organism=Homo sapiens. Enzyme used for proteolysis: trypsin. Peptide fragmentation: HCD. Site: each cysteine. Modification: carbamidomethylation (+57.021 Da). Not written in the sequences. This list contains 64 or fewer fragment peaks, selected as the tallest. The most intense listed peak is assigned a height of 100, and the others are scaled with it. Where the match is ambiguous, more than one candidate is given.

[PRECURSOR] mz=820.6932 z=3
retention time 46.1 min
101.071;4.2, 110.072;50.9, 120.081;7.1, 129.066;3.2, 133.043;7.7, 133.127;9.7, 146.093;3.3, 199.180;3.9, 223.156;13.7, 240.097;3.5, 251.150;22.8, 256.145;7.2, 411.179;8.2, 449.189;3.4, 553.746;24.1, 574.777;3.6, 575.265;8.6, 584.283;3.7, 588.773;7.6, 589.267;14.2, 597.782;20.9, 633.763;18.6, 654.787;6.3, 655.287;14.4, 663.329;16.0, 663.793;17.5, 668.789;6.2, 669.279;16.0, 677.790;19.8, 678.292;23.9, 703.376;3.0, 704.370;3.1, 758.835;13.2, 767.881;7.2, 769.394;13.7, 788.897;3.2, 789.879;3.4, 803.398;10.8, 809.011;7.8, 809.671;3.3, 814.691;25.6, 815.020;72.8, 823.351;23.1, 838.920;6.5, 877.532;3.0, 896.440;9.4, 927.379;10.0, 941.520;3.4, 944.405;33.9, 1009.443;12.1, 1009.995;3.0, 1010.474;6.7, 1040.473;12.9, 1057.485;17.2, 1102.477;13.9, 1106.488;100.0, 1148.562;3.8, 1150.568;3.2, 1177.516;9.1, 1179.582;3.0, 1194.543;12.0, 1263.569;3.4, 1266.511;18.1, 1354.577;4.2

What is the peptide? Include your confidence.
QQTEARDDLHCPWCTLNCR
Est. probability: 99%
Runners-up: none

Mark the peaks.
101.071: a1+
110.072: imm(H)
133.043: imm(C(cam))
223.156: internal LH-CO
240.097: b2-NH3+
251.150: internal LH
411.179: internal LHC
449.189: y3+
553.746: y8++
588.773: b10-H2O++
589.267: b10-NH3++
597.782: b10++
633.763: y9++
663.329: y5+
668.789: b11-H2O++
669.279: b11-NH3++
677.790: b11++
678.292: b11++ iso1
758.835: y11++
814.691: prec-H2O+++
815.020: prec-NH3+++
823.351: y6+
927.379: b8-NH3+
944.405: b8+
1009.443: y7+
1040.473: b9-NH3+
1057.485: b9+
1102.477: y17++
1106.488: y8+
1177.516: b10-NH3+
1194.543: b10+
1266.511: y9+
1354.577: b11+

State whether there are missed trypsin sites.
Yes: after R6 (1 in all).

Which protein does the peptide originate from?
Polycomb protein SUZ12 (SUZ12, Q15022), residues 440 to 458.

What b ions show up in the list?
b8, b9, b10 and b11.